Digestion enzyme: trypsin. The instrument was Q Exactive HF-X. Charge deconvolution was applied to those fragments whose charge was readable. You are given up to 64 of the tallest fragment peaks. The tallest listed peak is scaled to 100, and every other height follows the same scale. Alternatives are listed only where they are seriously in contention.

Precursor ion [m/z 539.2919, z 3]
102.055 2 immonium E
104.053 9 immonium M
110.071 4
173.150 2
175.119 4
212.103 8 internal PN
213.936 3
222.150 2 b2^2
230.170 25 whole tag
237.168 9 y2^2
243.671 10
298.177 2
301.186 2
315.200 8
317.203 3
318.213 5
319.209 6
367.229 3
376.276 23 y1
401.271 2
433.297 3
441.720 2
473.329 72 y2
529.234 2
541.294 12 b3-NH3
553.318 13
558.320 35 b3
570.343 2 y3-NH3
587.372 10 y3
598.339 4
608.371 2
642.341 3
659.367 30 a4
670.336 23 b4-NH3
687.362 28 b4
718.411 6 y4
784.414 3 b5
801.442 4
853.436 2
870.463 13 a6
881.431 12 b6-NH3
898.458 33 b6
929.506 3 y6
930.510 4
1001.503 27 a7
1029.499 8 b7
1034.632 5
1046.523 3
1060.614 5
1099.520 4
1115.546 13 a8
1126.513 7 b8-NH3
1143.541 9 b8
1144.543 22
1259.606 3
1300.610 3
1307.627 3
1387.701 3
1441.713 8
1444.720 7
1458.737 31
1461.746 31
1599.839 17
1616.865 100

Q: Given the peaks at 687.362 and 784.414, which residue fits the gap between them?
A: Observed 97.052, residue mass 97.053, matched to proline (P).

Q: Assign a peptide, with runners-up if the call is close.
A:
#1 [TMT6plex]-GRDEPNMNPK[TMT6plex] (very strong, 99%)

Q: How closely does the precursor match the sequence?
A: The computed m/z is 539.2924; the error is therefore -0.9 ppm.

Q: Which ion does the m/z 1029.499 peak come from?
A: The ion b7 accounts for m/z 1029.499: the first 7 residues (GRDEPNM), charge 1+.